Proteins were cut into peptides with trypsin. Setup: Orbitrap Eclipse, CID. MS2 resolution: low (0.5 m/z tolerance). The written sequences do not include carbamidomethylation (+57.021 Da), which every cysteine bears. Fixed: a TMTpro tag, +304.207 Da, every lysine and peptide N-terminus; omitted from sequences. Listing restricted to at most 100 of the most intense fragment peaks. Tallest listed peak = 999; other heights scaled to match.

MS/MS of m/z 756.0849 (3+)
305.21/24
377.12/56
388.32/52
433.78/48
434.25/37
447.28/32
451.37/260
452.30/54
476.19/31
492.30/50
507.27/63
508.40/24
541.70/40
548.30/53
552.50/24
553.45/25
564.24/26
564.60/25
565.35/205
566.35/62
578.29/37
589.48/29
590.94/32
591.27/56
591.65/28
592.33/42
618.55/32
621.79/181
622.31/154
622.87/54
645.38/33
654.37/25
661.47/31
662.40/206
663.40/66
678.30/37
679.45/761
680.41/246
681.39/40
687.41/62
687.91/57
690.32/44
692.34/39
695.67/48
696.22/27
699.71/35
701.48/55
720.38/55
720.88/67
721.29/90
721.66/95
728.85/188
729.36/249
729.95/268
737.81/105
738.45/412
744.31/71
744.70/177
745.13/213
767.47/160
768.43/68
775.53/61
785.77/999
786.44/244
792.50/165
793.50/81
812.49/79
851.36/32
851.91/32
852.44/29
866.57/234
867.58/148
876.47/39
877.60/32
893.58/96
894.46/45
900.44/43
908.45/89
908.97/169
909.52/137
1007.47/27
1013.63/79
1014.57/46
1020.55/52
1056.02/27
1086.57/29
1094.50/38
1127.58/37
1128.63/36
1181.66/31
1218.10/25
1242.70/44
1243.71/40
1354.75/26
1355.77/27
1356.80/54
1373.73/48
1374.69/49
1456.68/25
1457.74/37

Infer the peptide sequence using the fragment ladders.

The precursor's neutral mass is 2265.233 Da, given m/z 756.0849 and charge 3+.

The y ladder begins at 19.018 (water plus a proton) and is read from the C-terminus:
y1 451.37: +432.35 = K(+304.21)
y2 565.35: +113.98 = N
y3 679.45: +114.10 = N
y4 792.50: +113.05 = L/I
y5 893.58: +101.08 = T
Subtract the last y ion from the whole peptide (MH+): 1372.66 = residues not identified by this step

b series from the N-terminal end, starting value H+ (1.007):
b2 553.45: +552.44 = possibly F + T, or M(+15.99) + T, after taking off the terminal +304.21
b3 654.37: +100.92 = T
b4 767.47: +113.10 = L/I
b5 866.57: +99.10 = V
b6 1013.63: +147.06 = F
b7 1127.58: +113.95 = N
b8 1242.70: +115.12 = D
b9 1373.73: +131.03 = M

What the steps support is <gap 552.44>TLVFNDMTLNNK; they leave the rest open. L = Leu or Ile.

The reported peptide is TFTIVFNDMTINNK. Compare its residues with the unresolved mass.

Gap 552.44 -> [TMTpro]-TF (552.323)
The peptide's calculated mass is 2265.232 Da.

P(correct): 0.99
Matched peaks: y(1) at 451.37, y(1) 13C at 452.30, b(2) at 553.45, y(2) at 565.35, y(2) 13C at 566.35, b(8)++ at 621.79, b(3) at 654.37, y(3)-H2O at 661.47, y(3)-NH3 at 662.40, y(3)-NH3 13C at 663.40, y(3) at 679.45, y(3) 13C at 680.41, b(9)++ at 687.41, b(10)-H2O++ at 728.85, b(10)++ at 737.81, b(4) at 767.47, b(4) 13C at 768.43, y(4)-NH3 at 775.53, b(11)-H2O++ at 785.77, y(4) at 792.50, y(4) 13C at 793.50, b(5) at 866.57, b(5) 13C at 867.58, y(5) at 893.58, y(5) 13C at 894.46, b(13)++ at 908.97, b(6) at 1013.63, b(6) 13C at 1014.57, b(7) at 1127.58, b(8) at 1242.70, b(8) 13C at 1243.71, b(9)-H2O at 1355.77, b(9) at 1373.73, b(9) 13C at 1374.69